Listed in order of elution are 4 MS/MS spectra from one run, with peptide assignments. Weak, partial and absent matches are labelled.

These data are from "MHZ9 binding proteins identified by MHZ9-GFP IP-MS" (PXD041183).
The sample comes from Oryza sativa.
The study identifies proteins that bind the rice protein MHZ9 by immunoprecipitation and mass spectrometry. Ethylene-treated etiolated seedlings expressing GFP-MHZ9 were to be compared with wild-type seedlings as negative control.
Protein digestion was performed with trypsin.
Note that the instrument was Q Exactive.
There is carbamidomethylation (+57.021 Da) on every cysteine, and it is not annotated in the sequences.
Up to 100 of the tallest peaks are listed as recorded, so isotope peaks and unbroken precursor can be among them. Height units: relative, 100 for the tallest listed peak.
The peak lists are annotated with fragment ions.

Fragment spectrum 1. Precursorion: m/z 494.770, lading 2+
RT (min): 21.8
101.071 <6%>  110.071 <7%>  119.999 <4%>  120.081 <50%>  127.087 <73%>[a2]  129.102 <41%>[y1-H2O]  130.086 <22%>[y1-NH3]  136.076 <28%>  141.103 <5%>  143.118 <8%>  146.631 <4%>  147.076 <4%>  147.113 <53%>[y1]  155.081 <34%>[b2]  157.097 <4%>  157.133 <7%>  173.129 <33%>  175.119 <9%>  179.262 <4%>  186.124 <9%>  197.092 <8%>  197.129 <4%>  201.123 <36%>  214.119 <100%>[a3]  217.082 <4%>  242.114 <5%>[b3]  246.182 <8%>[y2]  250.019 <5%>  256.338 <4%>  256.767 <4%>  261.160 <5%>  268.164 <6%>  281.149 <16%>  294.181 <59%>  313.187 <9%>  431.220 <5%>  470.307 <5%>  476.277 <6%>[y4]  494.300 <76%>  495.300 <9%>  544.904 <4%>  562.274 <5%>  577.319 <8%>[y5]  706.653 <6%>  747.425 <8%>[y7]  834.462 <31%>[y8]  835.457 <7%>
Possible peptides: {"GPSGLTTEVK": "99%"}
Molecular formula: C42H73N11O16 | Matched intensity: 46% | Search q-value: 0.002 | Order not shown by the fragments: G1-P2, G4-L5, T7-E8

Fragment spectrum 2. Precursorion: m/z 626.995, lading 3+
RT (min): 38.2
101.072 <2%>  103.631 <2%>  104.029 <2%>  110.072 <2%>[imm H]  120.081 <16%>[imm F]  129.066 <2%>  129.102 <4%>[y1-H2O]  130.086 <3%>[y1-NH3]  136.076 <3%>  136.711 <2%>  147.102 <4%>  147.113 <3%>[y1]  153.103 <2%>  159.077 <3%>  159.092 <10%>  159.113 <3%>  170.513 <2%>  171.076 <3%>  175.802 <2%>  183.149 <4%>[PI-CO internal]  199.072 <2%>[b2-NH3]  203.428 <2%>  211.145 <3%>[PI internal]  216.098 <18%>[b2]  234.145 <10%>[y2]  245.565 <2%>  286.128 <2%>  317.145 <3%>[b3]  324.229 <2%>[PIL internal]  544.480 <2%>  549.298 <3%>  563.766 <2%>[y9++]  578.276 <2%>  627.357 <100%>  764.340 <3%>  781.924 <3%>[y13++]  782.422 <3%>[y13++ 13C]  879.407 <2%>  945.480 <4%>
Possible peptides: {"TNTPILLHDHNEFLSK": "90%"}
Molecular formula: C84H131N23O26 | Matched intensity: 33% | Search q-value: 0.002 | Order not shown by the fragments: T1-N2, P4-L7, H8-L14

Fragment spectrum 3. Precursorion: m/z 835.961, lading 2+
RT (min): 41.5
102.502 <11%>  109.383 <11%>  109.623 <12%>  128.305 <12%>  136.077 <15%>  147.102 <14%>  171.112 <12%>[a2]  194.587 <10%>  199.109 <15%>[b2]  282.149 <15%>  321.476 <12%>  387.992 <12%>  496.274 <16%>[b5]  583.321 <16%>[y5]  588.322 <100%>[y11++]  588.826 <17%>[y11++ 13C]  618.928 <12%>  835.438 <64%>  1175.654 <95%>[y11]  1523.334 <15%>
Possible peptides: {"TPSPIPPVAVEPPVDR": "60%"}

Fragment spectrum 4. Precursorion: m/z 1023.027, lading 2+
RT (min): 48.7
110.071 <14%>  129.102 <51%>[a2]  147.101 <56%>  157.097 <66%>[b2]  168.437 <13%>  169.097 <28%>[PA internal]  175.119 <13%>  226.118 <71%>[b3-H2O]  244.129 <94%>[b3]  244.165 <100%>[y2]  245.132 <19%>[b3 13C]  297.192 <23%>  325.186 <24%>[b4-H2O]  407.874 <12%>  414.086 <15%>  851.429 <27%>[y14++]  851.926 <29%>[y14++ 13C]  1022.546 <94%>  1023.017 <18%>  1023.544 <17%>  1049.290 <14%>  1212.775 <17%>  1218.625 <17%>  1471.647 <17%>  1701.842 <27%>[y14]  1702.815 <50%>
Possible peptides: {"GVSVPALDKDQLWDFEPK selected as M+1": "60%"}